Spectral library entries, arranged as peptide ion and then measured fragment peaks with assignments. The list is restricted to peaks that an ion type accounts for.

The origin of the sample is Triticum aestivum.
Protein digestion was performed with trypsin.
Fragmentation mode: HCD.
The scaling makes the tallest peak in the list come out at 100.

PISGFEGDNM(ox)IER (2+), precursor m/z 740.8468
120.081 : 11 "imm(F)"
173.129 : 1 "IS-CO internal"
175.119 : 11 "y1"
177.103 : 2 "GF-CO internal"
183.150 : 100 "a2"
201.124 : 3 "IS internal"
205.098 : 1 "GF internal"
211.145 : 23 "b2"
240.135 : 1 "ISG-H2O internal"
258.146 : 1 "ISG internal"
277.119 : 2 "FE internal"
280.167 : 1 "b3-H2O"
292.130 : 3 "SGF internal"
298.177 : 9 "b3"
304.162 : 3 "y2"
337.187 : 2 "b4-H2O"
355.199 : 4 "b4"
417.247 : 2 "y3"
421.171 : 1 "SGFE internal"
474.272 : 5 "a5"
500.285 : 1 "y4-CH4SO"
502.267 : 2 "b5"
614.327 : 12 "y5-CH4SO"
631.313 : 1 "b6"
678.326 : 7 "y5"
708.843 : 2 "prec-CH4SO(2+)"
729.355 : 2 "y6-CH4SO"
786.376 : 15 "y7-CH4SO"
793.351 : 2 "y6"
850.375 : 12 "y7"
915.419 : 13 "y8-CH4SO"
979.417 : 9 "y8"
1062.487 : 6 "y9-CH4SO"
1119.509 : 14 "y10-CH4SO"
1126.484 : 3 "y9"
1183.508 : 7 "y10"
1206.542 : 63 "y11-CH4SO"
1252.530 : 3 "y11-H2O"
1270.539 : 27 "y11"
1319.625 : 8 "y12-CH4SO"
1383.628 : 4 "y12"
Estimated probability: 90%

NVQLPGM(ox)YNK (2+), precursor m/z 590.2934
127.087 : 10 "PG-CO internal"
129.103 : 35 "y1-H2O"
130.086 : 10 "y1-NH3"
136.076 : 17 "imm(Y)"
147.113 : 21 "y1"
155.082 : 5 "PG internal"
186.124 : 100 "a2"
200.141 : 5 "VQ-CO internal"
214.119 : 31 "b2"
214.155 : 13 "QL-CO internal"
228.135 : 12 "VQ internal"
242.152 : 8 "QL internal"
261.157 : 6 "y2"
302.117 : 15 "PGM(ox) internal"
325.153 : 6 "b3-NH3"
342.178 : 35 "b3"
363.168 : 14 "y6(2+)"
424.220 : 8 "y3"
465.180 : 8 "PGM(ox)Y internal"
564.282 : 5 "y5-CH4SO"
628.280 : 7 "y5"
661.332 : 60 "y6-CH4SO"
725.330 : 73 "y6"
774.416 : 13 "y7-CH4SO"
838.415 : 14 "y7"
902.481 : 5 "y8-CH4SO"
949.447 : 9 "y8-NH3"
966.471 : 6 "y8"
Estimated probability: 90%
Other contenders: NVQLP(ox)GMYNK, probability 10%

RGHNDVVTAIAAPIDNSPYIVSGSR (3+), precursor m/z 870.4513
157.133 : 3 "AI-CO internal"
169.098 : 4 "AP internal"
175.119 : 4 "y1"
183.149 : 26 "PI-CO internal"
185.129 : 5 "AI internal"
211.144 : 9 "PI internal"
261.124 : 4 "PY internal"
286.176 : 2 "TAI internal"
290.634 : 9 "b5(2+)"
317.108 : 3 "DNS internal"
319.174 : 4 "y3"
326.171 : 18 "PID internal"
340.168 : 17 "b6(2+)"
389.702 : 18 "b7(2+)"
406.205 : 18 "y4"
431.221 : 89 "b8-H2O(2+)"
439.741 : 4 "y8(2+)"
440.225 : 45 "b8(2+)"
466.739 : 99 "b9-H2O(2+)"
475.745 : 64 "b9(2+)"
505.274 : 15 "y5"
527.246 : 9 "PIDNS internal"
532.287 : 27 "b10(2+)"
567.805 : 21 "b11(2+)"
580.260 : 11 "b5"
603.323 : 4 "b12(2+)"
618.359 : 8 "y6"
679.328 : 12 "b6"
693.855 : 3 "y13-H2O(2+)"
694.350 : 6 "y13-NH3(2+)"
702.861 : 19 "y13(2+)"
750.406 : 3 "a7"
778.398 : 13 "b7"
781.420 : 5 "y7"
861.437 : 7 "b8-H2O"
878.474 : 55 "y8"
922.484 : 5 "a9"
950.482 : 51 "b9"
965.505 : 17 "y9"
1035.574 : 7 "a10"
1063.565 : 16 "b10"
1079.549 : 31 "y10"
1106.602 : 9 "a11"
1134.603 : 23 "b11"
1177.642 : 32 "a12"
1194.577 : 39 "y11"
1205.642 : 56 "b12"
1307.658 : 12 "y12"
1386.702 : 5 "y13-H2O"
1387.697 : 10 "y13-NH3"
1404.717 : 100 "y13"
1475.752 : 15 "y14"
1546.794 : 10 "y15"
Estimated probability: 99%

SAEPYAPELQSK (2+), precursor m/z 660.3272
129.103 : 25 "y1-H2O"
130.086 : 9 "y1-NH3"
131.082 : 61 "a2"
136.076 : 53 "imm(Y)"
147.113 : 16 "y1"
159.077 : 66 "b2"
199.109 : 5 "EP-CO internal"
201.089 : 5 "AE internal"
207.113 : 10 "YA-CO internal"
209.094 : 5 "EP-H2O internal"
227.103 : 15 "EP internal"
233.129 : 50 "PY-CO internal"
234.149 : 9 "y2"
235.110 : 5 "YA internal"
242.152 : 5 "LQ internal"
261.124 : 37 "PY internal"
288.120 : 8 "b3"
298.141 : 5 "AEP internal"
332.163 : 20 "PYA internal"
340.187 : 10 "PEL internal"
345.177 : 8 "y3-NH3"
351.197 : 7 "y6(2+)"
362.207 : 9 "y3"
468.246 : 13 "y8(2+)"
475.289 : 17 "y4"
516.772 : 19 "y9(2+)"
555.282 : 5 "PELQS internal"
604.333 : 4 "y5"
683.372 : 6 "y6-H2O"
701.384 : 100 "y6"
754.407 : 4 "y7-H2O"
772.422 : 54 "y7"
935.487 : 27 "y8"
1032.537 : 41 "y9"
Estimated probability: 99%